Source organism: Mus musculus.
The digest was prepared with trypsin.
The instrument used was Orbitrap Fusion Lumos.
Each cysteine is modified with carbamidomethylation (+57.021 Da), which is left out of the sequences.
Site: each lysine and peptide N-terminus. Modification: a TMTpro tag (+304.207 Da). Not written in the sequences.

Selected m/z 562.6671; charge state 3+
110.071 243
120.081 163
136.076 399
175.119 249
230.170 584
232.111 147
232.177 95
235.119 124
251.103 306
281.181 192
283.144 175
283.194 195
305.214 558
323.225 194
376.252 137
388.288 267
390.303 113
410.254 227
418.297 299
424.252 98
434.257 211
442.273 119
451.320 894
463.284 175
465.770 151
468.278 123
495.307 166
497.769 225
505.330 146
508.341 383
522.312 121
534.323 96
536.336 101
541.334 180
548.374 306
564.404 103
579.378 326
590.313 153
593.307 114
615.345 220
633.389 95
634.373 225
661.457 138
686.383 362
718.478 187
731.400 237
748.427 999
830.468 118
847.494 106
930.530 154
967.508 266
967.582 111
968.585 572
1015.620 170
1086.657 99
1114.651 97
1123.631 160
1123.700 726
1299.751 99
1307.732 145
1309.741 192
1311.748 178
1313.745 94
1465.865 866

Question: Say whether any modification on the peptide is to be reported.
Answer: Yes, this peptide has oxidation on M6.

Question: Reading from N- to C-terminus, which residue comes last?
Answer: Lysine, written K.

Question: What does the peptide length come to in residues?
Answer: 10 amino acid residues.

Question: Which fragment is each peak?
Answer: y1 = 451.320, y2 = 508.341, y3 = 579.378, b4 = 748.427, b5 = 847.494, b5(2+) = 424.252, b6(2+) = 497.769, b4-17 = 731.400, b5-17 = 830.468, b6-64 = 930.530, b8-64 = 1114.651, precursor-64(3+) = 541.334, intact tag = 305.214

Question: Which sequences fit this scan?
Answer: {"RATDVM[Oxidation]IAGK": "99%"}